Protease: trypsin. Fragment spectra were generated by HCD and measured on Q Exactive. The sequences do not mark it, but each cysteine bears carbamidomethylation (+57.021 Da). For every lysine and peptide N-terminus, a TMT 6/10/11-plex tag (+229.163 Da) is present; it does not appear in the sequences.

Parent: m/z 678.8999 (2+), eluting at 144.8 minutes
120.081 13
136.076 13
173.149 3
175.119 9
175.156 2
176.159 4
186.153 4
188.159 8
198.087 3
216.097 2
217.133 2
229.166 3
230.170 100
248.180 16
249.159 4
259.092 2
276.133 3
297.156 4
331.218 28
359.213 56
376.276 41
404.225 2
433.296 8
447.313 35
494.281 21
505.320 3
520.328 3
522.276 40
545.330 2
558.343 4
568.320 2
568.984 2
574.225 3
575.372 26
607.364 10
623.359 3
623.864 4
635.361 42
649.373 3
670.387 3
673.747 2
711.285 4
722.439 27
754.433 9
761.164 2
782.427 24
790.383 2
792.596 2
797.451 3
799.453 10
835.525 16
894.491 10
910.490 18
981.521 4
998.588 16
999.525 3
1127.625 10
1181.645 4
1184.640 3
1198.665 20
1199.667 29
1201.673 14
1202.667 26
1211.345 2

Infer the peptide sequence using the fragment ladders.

Precursor at m/z 678.8999 and 2+, hence neutral mass 1355.785 Da.

y ladder from the C-terminus, baseline water + proton = 19.018:
y1 376.276: +357.258 = K(+229.16)
y2 447.313: +71.037 = A
y3 575.372: +128.059 = Q
y4 722.439: +147.067 = F
y5 835.525: +113.086 = L/I
y6 998.588: +163.063 = Y
Remainder from the last y ion to MH+: 358.20 = E with the terminal +229.16

Take a proton (1.007) as the start and read the b series from the N-terminus:
b1 359.213: +358.206 = E with the terminal +229.16
b2 522.276: +163.063 = Y
b3 635.361: +113.085 = L/I
b4 782.427: +147.066 = F
b5 910.490: +128.063 = Q
b6 981.521: +71.031 = A
From the last b ion to the whole peptide (MH+, less water): 357.26 = K(+229.16)

The peptide comes out as EYLFQAK, calculated mass 1355.785 Da. The mass differences alone cannot distinguish L from I.

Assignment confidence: high, 99%
Assigned peaks: 230.170 cleaved tag; 359.213 b1; 635.361 b3; 376.276 y1; 522.276 b2; 447.313 y2; 331.218 a1; 722.439 y4; 575.372 y3; 782.427 b4; 494.281 a2; 910.490 b5; 998.588 y6; 835.525 y5; 136.076 immonium Y; 120.081 immonium F; 607.364 a3; 754.433 a4; 981.521 b6; 558.343 y3-NH3; 276.133 int(FQ); 670.387 parent-NH3++